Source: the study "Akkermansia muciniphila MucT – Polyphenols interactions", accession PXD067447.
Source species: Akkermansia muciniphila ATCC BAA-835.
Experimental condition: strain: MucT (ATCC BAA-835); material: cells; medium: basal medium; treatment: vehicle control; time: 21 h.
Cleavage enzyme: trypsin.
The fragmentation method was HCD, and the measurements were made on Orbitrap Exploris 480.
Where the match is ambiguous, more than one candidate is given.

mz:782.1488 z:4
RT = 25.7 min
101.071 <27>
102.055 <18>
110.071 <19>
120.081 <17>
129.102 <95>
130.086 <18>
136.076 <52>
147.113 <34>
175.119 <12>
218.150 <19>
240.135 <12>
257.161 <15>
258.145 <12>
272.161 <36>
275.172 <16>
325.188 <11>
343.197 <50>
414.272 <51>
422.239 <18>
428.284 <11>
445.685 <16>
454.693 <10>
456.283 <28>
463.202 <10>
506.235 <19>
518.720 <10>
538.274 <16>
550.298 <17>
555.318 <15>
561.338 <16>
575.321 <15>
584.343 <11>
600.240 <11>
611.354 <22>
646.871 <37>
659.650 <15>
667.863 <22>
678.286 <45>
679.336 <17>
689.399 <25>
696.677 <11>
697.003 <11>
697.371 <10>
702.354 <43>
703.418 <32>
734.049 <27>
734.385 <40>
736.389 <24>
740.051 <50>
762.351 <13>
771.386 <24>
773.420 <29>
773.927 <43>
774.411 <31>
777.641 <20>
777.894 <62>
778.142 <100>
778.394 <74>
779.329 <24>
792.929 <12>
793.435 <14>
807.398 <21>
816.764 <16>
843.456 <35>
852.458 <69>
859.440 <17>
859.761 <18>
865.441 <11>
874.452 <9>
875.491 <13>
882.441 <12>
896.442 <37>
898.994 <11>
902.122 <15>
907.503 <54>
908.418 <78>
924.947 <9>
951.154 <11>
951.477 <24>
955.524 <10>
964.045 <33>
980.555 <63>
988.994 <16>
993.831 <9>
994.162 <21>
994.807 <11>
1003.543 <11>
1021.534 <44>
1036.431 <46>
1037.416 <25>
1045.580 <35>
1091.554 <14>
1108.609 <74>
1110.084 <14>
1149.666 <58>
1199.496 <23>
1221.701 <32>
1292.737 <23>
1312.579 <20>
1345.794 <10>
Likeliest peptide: SRFDGDTEQYLKTLHGQKLTQEQFQK - 99%
Monoisotopic mass: 3124.5578 Da | Precursor error: +2.7 ppm | Intensity explained: 55% | Cleavages seen: 21 of 25 | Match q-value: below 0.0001 | Order not shown by the fragments: S1-D4, G5-D6
Fragment matches: 778.14 precursor-NH3++++ M+1 | 129.10 y1-H2O | 778.39 precursor-NH3++++ M+2 | 777.89 precursor-NH3++++ | 907.50 y15++ | 136.08 Y immonium | 740.05 b19+++ | 1036.43 b9 | 678.29 b6 | 1021.53 y8 | 702.35 b18+++ | 896.44 b15++ | 843.46 y14++ | 1045.58 y17++ | 147.11 y1 | 964.05 y16++ | 101.07 Q immonium | 736.39 y12++ | 779.33 b7 | 1199.50 b10 | 667.86 y11++ | 994.16 b25+++ M+1 | 807.40 y6 | 1312.58 b11 | 777.64 precursor-H2O++++ | 110.07 H immonium | 506.24 b4 | 130.09 y1-NH3 | 422.24 y3 | 102.06 E immonium | 679.34 y5 | 120.08 F immonium | 859.44 b22+++ | 550.30 y4 | 988.99 b17++ | 816.76 y20+++ | 275.17 y2 | 445.69 b8-H2O++ | 902.12 b23+++ | 257.16 y2-H2O | 659.65 b17+++ | 575.32 y9++ | 793.44 y13++ M+1 | 762.35 b13-H2O++ | 258.15 y2-NH3 | 792.93 y13++ | 951.15 b24+++ | 898.99 y15-NH3++ | 697.37 y17+++ | 518.72 b9++ | 955.52 y16-NH3++ | 454.69 b8++ | 924.95 b16++ | 993.83 b25+++
Probable second peptide in the scan: SALALQKYQTALTR (2+), giving 175.12 y1 | 272.16 b3 | 343.20 b4 | 456.28 b5 | 561.34 y5 | 584.34 b6 | 689.40 y6 | 852.46 y7 | 980.56 y8 | 1108.61 y9 | 1221.70 y10 | 1292.74 y11